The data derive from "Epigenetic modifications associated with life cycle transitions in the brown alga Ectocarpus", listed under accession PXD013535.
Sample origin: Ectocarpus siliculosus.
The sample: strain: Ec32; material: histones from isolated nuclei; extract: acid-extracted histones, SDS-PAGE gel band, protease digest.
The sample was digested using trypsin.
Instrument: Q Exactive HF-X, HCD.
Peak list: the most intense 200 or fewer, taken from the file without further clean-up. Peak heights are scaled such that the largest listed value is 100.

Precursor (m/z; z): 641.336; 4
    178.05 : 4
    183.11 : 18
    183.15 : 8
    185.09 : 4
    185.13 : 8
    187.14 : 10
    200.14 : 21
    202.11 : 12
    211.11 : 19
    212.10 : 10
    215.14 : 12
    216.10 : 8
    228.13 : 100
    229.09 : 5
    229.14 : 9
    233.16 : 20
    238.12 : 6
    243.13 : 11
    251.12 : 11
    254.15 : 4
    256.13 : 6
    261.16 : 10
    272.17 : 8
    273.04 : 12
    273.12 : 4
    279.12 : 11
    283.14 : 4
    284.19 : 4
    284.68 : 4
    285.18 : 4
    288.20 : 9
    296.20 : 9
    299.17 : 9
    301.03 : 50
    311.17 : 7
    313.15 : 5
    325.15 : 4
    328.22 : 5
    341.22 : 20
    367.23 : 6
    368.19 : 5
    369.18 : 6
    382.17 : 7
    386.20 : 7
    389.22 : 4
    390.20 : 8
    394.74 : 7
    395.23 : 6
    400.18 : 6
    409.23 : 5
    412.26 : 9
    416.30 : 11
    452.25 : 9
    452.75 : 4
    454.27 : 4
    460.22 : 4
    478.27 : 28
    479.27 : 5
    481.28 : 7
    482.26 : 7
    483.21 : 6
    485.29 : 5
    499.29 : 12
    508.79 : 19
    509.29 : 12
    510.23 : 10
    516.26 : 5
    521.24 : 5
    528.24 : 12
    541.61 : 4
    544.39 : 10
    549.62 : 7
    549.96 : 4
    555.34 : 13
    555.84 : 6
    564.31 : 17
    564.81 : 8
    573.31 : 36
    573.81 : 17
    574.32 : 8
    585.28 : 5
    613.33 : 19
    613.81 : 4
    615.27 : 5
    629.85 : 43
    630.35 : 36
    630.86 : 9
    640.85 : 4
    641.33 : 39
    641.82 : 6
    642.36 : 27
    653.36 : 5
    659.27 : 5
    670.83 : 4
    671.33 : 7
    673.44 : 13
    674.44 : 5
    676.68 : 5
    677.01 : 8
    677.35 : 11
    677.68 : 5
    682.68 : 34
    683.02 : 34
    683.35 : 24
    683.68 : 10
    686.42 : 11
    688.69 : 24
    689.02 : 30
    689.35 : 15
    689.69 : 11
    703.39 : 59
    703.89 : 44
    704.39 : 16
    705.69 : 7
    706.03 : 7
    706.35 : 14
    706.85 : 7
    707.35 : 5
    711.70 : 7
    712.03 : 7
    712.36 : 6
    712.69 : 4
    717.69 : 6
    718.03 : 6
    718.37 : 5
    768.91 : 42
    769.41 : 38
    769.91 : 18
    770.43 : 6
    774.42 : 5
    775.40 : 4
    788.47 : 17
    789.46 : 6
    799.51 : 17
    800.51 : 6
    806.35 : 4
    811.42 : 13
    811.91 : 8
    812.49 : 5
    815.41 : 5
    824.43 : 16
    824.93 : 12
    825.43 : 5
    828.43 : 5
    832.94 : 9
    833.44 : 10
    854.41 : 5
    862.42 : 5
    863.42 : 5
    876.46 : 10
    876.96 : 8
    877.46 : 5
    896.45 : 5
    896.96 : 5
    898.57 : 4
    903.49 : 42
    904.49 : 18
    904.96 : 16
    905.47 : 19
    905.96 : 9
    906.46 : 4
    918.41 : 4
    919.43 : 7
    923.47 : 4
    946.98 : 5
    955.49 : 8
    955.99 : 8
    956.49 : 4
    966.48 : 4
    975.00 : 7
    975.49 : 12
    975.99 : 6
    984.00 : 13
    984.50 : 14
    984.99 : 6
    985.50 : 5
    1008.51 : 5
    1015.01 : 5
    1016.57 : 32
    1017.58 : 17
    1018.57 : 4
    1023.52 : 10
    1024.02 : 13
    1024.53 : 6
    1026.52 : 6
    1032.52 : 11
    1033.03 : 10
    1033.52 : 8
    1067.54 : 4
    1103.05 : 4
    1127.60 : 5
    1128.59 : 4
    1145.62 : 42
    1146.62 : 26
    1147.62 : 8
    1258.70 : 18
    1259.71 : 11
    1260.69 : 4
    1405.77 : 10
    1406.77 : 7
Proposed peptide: LNIASPGTGSQMFIEIDDEKKLR
Reliability: very strong, 99%
Mods: none
Elemental formula: C111H184N30O37S
Monoisotopic mass: 2561.3159 Da
Explained intensity: 66%
Bond coverage: 20 of 22
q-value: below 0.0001
Protein match: 40S ribosomal protein S6 (Esi_0861_0003, D7G827)
Position in protein: 3-25
Protein's organism: Ectocarpus siliculosus
Observed mass: 2561.315 Da
Labelled peaks: 185.09 -> internal SP | 185.13 -> internal IA | 200.14 -> a2 | 211.11 -> b2-NH3 | 215.14 -> internal IE-CO | 216.10 -> internal SQ | 228.13 -> b2 | 229.14 -> b2 iso1 | 233.16 -> internal FI-CO | 238.12 -> internal ASP-H2O | 243.13 -> internal IE | 251.12 -> internal MF-CO | 256.13 -> internal ASP | 261.16 -> internal FI | 273.12 -> internal GSQ | 279.12 -> internal MF | 288.20 -> y2 | 299.17 -> internal NIA | 313.15 -> internal ASPG | 328.22 -> y5-H2O 2+ | 341.22 -> b3 | 386.20 -> internal NIAS | 390.20 -> internal FIE | 394.74 -> y6 2+ | 400.18 -> internal PGTGS | 412.26 -> b4 | 416.30 -> y3 | 452.25 -> y7 2+ | 452.75 -> y7 2+ iso1 | 481.28 -> b5-H2O | 482.26 -> b5-NH3 | 499.29 -> b5 | 508.79 -> y8 2+ | 509.29 -> y8 2+ iso1 | 521.24 -> internal MFIE | 528.24 -> internal PGTGSQ | 544.39 -> y4 | 564.31 -> y9-H2O 2+ | 564.81 -> y9-H2O 2+ iso1 | 573.31 -> y9 2+ | 573.81 -> y9 2+ iso1 | 574.32 -> y9 2+ iso2 | 629.85 -> y10 2+ | 630.35 -> y10 2+ iso1 | 630.86 -> y10 2+ iso2 | 641.33 -> p 4+ | 653.36 -> b7 | 673.44 -> y5 | 674.44 -> y5 iso1 | 688.69 -> y18 3+ | 689.02 -> y18 3+ iso1 | 689.35 -> y18 3+ iso2 | 689.69 -> y18 3+ iso3 | 703.39 -> y11 2+ | 703.89 -> y11 2+ iso1 | 704.39 -> y11 2+ iso2 | 717.69 -> y19 3+ | 718.03 -> y19 3+ iso1 | 718.37 -> y19 3+ iso2 | 768.91 -> y12 2+ | 769.41 -> y12 2+ iso1 | 769.91 -> y12 2+ iso2 | 788.47 -> y6 | 824.43 -> y13-NH3 2+ | 824.93 -> y13-NH3 2+ iso1 | 825.43 -> y13-NH3 2+ iso2 | 832.94 -> y13 2+ | 833.44 -> y13 2+ iso1 | 876.46 -> y14 2+ | 876.96 -> y14 2+ iso1 | 877.46 -> y14 2+ iso2 | 896.45 -> y15-NH3 2+ | 903.49 -> y7 | 904.49 -> y7 iso1 | 904.96 -> y15 2+ | 905.47 -> y15 2+ iso1 | 946.98 -> y16-NH3 2+ | 955.49 -> y16 2+ | 975.00 -> y17-H2O 2+ | 975.49 -> y17-NH3 2+ | 975.99 -> y17-NH3 2+ iso1 | 984.00 -> y17 2+ | 984.50 -> y17 2+ iso1 | 984.99 -> y17 2+ iso2 | 985.50 -> y17 2+ iso3 | 1008.51 -> b11-H2O | 1016.57 -> y8 | 1017.58 -> y8 iso1 | 1023.52 -> y18-H2O 2+ | 1024.02 -> y18-H2O 2+ iso1 | 1024.53 -> y18-H2O 2+ iso2 | 1026.52 -> b11 | 1032.52 -> y18 2+ | 1033.03 -> y18 2+ iso1 | 1033.52 -> y18 2+ iso2 | 1103.05 -> y20-NH3 2+ | 1127.60 -> y9-H2O | 1145.62 -> y9 | 1146.62 -> y9 iso1 | 1147.62 -> y9 iso2 | 1258.70 -> y10 | 1259.71 -> y10 iso1 | 1405.77 -> y11 | 1406.77 -> y11 iso1